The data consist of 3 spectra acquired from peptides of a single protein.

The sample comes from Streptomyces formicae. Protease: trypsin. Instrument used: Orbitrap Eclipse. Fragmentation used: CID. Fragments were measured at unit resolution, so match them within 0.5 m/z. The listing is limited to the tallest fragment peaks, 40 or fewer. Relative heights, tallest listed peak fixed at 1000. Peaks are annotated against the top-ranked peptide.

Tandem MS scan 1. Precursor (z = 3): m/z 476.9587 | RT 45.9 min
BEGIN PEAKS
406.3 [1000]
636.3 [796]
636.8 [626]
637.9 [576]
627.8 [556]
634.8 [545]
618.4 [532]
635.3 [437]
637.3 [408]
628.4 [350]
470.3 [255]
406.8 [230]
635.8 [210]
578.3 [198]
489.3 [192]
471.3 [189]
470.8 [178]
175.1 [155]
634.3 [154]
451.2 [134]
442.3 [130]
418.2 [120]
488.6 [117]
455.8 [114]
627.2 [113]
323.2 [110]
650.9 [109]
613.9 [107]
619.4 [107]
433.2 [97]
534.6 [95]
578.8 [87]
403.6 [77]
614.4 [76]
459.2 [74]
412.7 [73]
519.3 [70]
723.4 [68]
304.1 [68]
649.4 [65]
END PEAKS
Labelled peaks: 175.1 (y1) | 470.3 (y4) | 406.3 (y7^2) | 470.8 (y8^2) | 418.2 (b1) | 489.3 (b2) | 618.4 (b3) | 578.3 (b8^2) | 627.8 (b9^2) | 723.4 (y6-NH3) | 619.4 (b3 isotope)
Rank 1: [TMTpro]-LAEANRPVVR
Confidence in the match: 99%

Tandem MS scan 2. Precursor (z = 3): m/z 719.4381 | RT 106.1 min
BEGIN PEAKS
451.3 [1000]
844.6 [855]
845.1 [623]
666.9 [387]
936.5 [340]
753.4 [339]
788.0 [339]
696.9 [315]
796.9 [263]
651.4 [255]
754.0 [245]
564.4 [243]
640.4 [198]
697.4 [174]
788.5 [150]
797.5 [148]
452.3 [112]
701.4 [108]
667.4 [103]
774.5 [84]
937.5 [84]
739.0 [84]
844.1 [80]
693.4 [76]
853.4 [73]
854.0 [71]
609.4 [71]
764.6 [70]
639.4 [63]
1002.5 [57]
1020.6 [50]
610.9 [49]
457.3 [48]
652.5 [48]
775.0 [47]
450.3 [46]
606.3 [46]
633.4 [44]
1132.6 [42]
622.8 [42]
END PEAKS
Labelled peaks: 451.3 (y1) | 564.4 (y2) | 651.4 (y3) | 764.6 (y4) | 610.9 (y8^2) | 936.5 (b6) | 1132.6 (b8) | 640.4 (b9^2) | 696.9 (b10^2) | 753.4 (b11^2) | 796.9 (b12^2) | 633.4 (y3-H2O) | 844.1 (y13-H2O^2) | 788.0 (b12-H2O^2) | 652.5 (y3 isotope) | 937.5 (b6 isotope)
Rank 1: [TMTpro]-FQEGAVPVFLLSLK[TMTpro]
Confidence in the match: 99%

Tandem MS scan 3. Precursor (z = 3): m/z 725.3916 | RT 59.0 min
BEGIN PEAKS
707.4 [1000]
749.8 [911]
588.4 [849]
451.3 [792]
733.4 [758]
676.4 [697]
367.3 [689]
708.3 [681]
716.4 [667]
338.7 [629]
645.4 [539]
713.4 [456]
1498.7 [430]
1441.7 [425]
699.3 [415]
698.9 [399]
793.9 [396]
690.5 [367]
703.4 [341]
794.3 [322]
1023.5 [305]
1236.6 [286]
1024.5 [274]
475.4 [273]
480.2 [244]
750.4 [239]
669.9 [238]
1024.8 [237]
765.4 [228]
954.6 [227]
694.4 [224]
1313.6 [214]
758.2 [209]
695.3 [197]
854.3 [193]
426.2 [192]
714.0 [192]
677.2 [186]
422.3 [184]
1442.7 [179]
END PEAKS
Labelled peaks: 451.3 (y1) | 676.4 (y3) | 338.7 (y3^2) | 733.4 (y4) | 367.3 (y4^2) | 765.4 (y11^2) | 793.9 (y12^2) | 475.4 (b2) | 588.4 (b3) | 645.4 (b4) | 954.6 (b7) | 1313.6 (b10) | 1441.7 (b11) | 1498.7 (b12) | 749.8 (b12^2) | 716.4 (y4-NH3 or y10^2) | 677.2 (y3 isotope) | 1442.7 (b11 isotope)
Rank 1: [TMTpro]-AVIGPPDDEDQGPQK[TMTpro]
Confidence in the match: 99%

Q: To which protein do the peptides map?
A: Helicase, SNF2/RAD54 family (KY5_0550, A0A291Q233).

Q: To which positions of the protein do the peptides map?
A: AVIGPPDDEDQGPQK (357-371), LAEANRPVVR (407-416), FQEGAVPVFLLSLK (850-863).

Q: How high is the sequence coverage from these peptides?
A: Sequence coverage: 39/961 residues, 4%.